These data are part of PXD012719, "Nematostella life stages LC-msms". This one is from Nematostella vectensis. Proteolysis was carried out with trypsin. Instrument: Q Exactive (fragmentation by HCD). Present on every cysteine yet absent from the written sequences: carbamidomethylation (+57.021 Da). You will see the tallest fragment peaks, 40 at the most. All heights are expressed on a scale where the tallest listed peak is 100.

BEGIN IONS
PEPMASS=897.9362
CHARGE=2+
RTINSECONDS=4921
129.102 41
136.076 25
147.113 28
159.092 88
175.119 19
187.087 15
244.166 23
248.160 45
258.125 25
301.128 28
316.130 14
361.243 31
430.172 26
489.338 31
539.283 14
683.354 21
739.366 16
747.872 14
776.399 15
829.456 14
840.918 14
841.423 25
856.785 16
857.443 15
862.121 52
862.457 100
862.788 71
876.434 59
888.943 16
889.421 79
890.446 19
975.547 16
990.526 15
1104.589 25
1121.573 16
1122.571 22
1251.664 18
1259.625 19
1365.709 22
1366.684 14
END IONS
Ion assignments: immonium W at 159.092, parent-NH3++ at 889.421, y2 at 248.160, y1-H2O at 129.102, y4 at 489.338, y3 at 361.243, y1 at 147.113, b2 at 301.128, b3 at 430.172, y13++ iso1 at 841.423, y9 at 1104.589, y11 at 1365.709, y11++ at 683.354, y10 at 1251.664, y12-NH3++ at 739.366, parent-H2O++ at 888.943, y8 at 975.547, y12++ at 747.872, y13++ at 840.918, int. WE at 316.130
Rank 1: [Carbamyl]-AWENFEENKDKLTK (fair)
Neutral mass: 1793.858 Da